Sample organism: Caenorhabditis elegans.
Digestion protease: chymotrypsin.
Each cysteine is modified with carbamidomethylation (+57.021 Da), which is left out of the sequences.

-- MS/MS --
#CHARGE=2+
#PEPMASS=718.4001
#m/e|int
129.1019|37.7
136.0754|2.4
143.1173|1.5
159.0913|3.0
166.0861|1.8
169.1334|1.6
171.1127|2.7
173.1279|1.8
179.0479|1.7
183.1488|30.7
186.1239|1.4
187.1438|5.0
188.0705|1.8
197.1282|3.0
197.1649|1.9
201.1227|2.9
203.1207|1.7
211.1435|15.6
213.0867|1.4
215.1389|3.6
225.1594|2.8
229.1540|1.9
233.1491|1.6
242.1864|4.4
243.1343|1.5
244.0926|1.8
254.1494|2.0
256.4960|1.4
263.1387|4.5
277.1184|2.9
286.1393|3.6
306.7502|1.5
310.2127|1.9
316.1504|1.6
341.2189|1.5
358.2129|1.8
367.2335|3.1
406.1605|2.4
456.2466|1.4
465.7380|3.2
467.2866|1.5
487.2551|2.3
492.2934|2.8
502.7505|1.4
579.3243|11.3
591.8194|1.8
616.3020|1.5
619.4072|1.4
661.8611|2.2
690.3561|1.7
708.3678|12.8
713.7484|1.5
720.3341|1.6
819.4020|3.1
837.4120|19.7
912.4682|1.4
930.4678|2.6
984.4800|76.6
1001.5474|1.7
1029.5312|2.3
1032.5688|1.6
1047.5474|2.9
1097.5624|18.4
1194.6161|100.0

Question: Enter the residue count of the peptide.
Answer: The peptide is 12 residues long.

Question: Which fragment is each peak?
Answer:
mz,ion
166.09,y1
183.15,PI-CO internal
211.14,PI internal
225.16,b2-NH3
242.19,b2
277.12,FE internal
358.21,PIF internal
406.16,FEE internal
487.26,PIFE internal
492.29,y4
579.32,y5
616.30,PIFEE internal
661.86,y11^2
690.36,y6-H2O
708.37,y6
819.40,y7-H2O
837.41,y7
984.48,y8
1097.56,y9
1194.62,y10

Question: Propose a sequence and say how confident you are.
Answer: LKPIFEESARVF, 99%

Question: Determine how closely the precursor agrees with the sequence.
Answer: Error in ppm: -1.0 (calculated m/z 718.4008).

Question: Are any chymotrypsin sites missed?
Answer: It contains 2, located after L1 and F5.

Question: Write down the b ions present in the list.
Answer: b2.